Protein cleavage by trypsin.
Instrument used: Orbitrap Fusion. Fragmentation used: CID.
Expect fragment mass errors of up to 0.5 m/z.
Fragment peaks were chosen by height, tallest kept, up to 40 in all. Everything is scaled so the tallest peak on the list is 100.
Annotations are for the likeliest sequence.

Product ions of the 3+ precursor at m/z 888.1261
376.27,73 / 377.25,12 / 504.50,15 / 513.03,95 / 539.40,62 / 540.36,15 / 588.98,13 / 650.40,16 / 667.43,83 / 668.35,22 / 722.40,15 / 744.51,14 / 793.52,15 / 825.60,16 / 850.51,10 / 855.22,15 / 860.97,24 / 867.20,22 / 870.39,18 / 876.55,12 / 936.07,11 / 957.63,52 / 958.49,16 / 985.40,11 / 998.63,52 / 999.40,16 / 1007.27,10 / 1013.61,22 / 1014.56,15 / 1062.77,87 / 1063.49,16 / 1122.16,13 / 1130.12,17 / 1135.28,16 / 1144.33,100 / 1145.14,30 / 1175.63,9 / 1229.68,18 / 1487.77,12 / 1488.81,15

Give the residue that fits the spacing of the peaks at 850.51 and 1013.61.
Taking the difference yields 163.10, in agreement with tyrosine (Y), residue mass 163.06.

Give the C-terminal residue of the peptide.
Lysine (K)

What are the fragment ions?
ion	m/z
y1+ +K(+229.16)	376.27
y2+ +Y	539.40
y3+ +Q	667.43
y4++ +K(+229.16)	513.03
y5+ +C(+47.98)	1175.63
y9++	825.60
b4+	722.40
b5+ +A	793.52
b6+ +G	850.51
b7+ +Y	1013.61
b9+ +SE	1229.68
b11+ +EE	1487.77
b11++	744.51
b13++ +C(+47.98)K(+229.16)	998.63
b14++ +Q	1062.77
b15++ +Y	1144.33
y3-NH3+	650.40
b15-H2O++	1135.28
y1+ 13C	377.25
y2+ 13C	540.36
y3+ 13C	668.35
b7+ 13C	1014.56

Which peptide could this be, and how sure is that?
* (+229.16)-IIHEAGYSEEEC(+47.98)K(+229.16)QYK(+229.16) (prob. 90%)